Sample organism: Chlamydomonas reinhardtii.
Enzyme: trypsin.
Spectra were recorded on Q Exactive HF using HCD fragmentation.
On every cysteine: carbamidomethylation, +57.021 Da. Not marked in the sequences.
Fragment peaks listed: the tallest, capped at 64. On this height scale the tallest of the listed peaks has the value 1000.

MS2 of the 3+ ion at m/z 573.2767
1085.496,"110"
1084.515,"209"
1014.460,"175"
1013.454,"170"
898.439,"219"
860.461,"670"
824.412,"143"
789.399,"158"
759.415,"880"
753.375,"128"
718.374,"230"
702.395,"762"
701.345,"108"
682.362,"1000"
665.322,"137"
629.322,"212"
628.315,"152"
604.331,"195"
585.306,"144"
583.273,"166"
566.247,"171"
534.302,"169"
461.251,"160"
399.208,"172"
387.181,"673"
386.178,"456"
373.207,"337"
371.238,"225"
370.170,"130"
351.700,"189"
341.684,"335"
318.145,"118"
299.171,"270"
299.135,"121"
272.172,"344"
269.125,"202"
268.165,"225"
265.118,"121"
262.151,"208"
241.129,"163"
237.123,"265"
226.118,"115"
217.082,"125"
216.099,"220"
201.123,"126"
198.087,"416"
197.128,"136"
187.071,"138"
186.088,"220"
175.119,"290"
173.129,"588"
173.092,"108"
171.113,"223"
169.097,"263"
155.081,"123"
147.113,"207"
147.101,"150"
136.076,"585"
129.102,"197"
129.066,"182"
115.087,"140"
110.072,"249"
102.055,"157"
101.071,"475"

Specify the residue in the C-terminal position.
Arginine, written R.

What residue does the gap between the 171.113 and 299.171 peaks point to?
gap=128.058; residue=glutamine (Q); residue mass=128.059

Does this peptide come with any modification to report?
No modification to report.

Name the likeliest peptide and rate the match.
LGQATYADSEPSVHSR
Estimated confidence: almost certain
Alternative assignments: nothing close

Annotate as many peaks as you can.
y1 = 175.119, y2 = 262.151, y3 = 399.208, y5 = 585.306, y6 = 682.362, y6^2 = 341.684, y8 = 898.439, y9 = 1013.454, y10 = 1084.515, b2 = 171.113, b3 = 299.171, y4-17^2 = 241.129, Q immonium = 101.071, E immonium = 102.055, H immonium = 110.072, Y immonium = 136.076, y9 iso1 = 1014.460